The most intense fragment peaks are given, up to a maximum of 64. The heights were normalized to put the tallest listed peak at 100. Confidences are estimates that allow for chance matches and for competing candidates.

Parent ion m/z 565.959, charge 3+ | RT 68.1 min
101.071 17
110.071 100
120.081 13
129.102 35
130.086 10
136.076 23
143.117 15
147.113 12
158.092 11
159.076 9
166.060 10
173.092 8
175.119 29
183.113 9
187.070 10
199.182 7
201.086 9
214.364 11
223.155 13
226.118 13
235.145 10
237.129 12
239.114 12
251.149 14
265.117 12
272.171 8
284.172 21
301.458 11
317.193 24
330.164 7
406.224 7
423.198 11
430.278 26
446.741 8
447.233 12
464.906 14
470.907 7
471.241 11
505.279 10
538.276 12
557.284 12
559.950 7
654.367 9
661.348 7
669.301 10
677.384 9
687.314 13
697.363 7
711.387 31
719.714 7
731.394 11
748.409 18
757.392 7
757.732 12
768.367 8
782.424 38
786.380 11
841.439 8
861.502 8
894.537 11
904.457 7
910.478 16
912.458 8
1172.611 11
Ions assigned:
- imm(H), 110.071
- y8, 782.424
- y7, 711.387
- y1, 175.119
- y4, 430.278
- y3, 317.193
- imm(Y), 136.076
- y5++, 284.172
- imm(Q), 101.071
- y9, 910.478
- int. HL, 251.149
- int. HL-CO, 223.155
- b6, 687.314
- y9-NH3++, 447.233
- int. HT, 239.114
- int. TY, 265.117
- y1-NH3, 158.092
- b4, 423.198
- b7, 786.380
- y11, 1172.611
- b6-H2O, 669.301
- b2, 187.070
- y10++, 505.279
- y6, 654.367
- a2, 159.076
- b7-H2O, 768.367
- y9-H2O++, 446.741
- prec-H2O+++, 559.950
- y13-NH3++, 697.363
Call: N(deam)AVHTYVQAGSHLAAR, probability 0.98
Modified residues: deamidation on N1
Calculated monoisotopic mass: 1694.8489 Da
Bond coverage: 12 of 15
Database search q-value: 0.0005
Measured neutral mass: 1694.855 Da
Residues whose order the peaks leave open: N1-A2, V3-H4

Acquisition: Species sampled: Sus scrofa domesticus. Protease used: trypsin. Tandem mass spectra were obtained on Q Exactive HF by means of HCD fragmentation.